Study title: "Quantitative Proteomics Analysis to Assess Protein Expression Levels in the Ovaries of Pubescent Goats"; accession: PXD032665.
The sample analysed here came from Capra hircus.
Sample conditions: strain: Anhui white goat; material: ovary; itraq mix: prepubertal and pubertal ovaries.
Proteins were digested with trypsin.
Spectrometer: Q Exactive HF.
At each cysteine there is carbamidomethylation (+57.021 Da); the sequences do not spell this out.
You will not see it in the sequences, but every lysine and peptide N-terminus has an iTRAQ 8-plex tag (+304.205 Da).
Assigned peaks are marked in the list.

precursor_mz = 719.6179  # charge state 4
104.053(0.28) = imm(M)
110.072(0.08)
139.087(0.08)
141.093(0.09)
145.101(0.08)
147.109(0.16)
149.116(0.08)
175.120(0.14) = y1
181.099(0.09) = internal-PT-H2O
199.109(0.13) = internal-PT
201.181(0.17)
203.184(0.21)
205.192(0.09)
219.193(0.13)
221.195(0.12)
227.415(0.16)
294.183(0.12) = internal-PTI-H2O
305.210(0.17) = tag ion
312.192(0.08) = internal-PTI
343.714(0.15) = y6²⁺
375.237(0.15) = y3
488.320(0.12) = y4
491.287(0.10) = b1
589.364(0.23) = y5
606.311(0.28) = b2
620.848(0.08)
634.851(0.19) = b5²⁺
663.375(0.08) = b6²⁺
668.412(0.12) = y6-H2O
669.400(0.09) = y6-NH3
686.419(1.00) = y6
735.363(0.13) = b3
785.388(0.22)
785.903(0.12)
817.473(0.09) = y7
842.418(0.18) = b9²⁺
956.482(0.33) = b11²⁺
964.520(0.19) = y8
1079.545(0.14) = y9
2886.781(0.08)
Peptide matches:
#1 WDETKGEDNIDFMPTILSR, confident, 99%
Mods: only the fixed ones
Molecular formula: C113[13C]14H199N31[15N]2O40S
Calculated monoisotopic mass: 2874.4683 Da
Mass error: -9.0 ppm
Bonds covered: 14 of 18
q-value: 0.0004
Order taken from the database: T4-K5, E7-N9, L17-S18